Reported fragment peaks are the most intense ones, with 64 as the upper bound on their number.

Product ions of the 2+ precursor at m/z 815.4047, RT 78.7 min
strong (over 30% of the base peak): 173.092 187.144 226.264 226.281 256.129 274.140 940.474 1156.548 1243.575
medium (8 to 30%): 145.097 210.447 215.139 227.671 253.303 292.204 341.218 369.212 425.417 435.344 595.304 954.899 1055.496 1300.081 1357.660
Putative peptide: TATLSTDPTFATFEK
ID confidence: 0.99
PTMs: none; Molecular formula: C73H112N16O26; Monoisotopic mass: 1628.7934 Da; Mass error: +0.9 ppm; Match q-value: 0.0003; Neutral mass: 1628.795 Da; Order not fixed by the main ion series: T1-A2, P8-F10, A11-K15
Fragment matches: 145.10 [a2] | 173.09 [b2] | 187.14 [int(TL-CO)] | 215.14 [int(TL)] | 256.13 [b3-H2O] | 274.14 [b3] | 369.21 [b4-H2O] | 595.30 [y5] | 940.47 [y8] | 1055.50 [y9] | 1156.55 [y10] | 1243.58 [y11]

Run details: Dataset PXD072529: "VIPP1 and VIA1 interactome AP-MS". Organisms in this study: Synechocystis sp. PCC 6803 and Chlamydomonas reinhardtii. Recorded for this sample: extract: co-immunoprecipitation eluate, in-gel trypsin digest. Digest: trypsin. Fragmented by HCD.